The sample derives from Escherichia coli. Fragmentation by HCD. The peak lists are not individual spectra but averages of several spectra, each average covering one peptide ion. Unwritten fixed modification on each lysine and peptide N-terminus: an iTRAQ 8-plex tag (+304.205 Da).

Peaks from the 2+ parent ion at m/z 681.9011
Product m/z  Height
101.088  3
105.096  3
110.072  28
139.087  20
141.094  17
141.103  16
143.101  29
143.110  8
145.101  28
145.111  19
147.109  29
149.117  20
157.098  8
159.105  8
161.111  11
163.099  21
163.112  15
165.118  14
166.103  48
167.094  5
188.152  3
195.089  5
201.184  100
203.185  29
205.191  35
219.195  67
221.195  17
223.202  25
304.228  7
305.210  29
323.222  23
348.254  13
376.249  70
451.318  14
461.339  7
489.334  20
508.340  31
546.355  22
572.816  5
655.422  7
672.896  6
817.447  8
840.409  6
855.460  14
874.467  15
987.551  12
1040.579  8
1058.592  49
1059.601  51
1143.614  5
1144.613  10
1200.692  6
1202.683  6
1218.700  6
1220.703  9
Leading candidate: ALGHGDGK, 99%
PTMs: only the fixed ones; Chemical formula: C45[13C]14H99N17[15N]2O17; Theoretical neutral mass: 1361.7877 Da; Intensity explained: 27%; Protein's organism: Escherichia coli; Residues the ladder does not order: H4-D6
Peak identities: 110.072 -> Imm-H, 305.210 -> cleaved tag, 348.254 -> a1, 376.249 -> b1, 451.318 -> y1, 461.339 -> a2, 489.334 -> b2, 508.340 -> y2, 546.355 -> b3, 672.896 -> precursor-18(2+), 817.447 -> y5, 855.460 -> b6, 874.467 -> y6, 987.551 -> y7